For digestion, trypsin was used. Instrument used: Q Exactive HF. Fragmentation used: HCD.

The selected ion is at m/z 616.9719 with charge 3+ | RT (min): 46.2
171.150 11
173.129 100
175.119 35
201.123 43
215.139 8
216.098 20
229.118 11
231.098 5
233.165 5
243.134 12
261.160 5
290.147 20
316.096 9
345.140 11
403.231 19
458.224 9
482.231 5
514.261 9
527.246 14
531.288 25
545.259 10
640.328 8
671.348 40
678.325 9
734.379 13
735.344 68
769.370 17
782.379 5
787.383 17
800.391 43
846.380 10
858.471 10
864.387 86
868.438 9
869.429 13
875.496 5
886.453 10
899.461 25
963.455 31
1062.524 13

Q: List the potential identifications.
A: SLNTELEVVEGM[Oxidation]QIDR
Est. probability: 99%

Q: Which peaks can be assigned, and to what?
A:
- 175.12: y1
- 290.15: y2
- 403.23: y3
- 531.29: y4
- 678.33: y5
- 735.34: y6
- 864.39: y7
- 963.46: y8
- 482.23: y8(2+)
- 1062.52: y9
- 201.12: b2
- 545.26: b5
- 787.38: b7
- 886.45: b8
- 514.26: y4-NH3
- 671.35: y6-CH4SO
- 800.39: y7-CH4SO
- 846.38: y7-H2O
- 899.46: y8-CH4SO
- 527.25: b5-H2O
- 640.33: b6-H2O
- 769.37: b7-H2O
- 868.44: b8-H2O
- 869.43: b8-NH3
- 173.13: a2
- 215.14: internal-EL-CO
- 216.10: internal-NT
- 229.12: internal-EV
- 231.10: internal-TE
- 243.13: internal-EL
- 345.14: internal-NTE
- 458.22: internal-LNTE

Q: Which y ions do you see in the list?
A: y1, y2, y3, y4, y5, y6, y7, y8 and y9.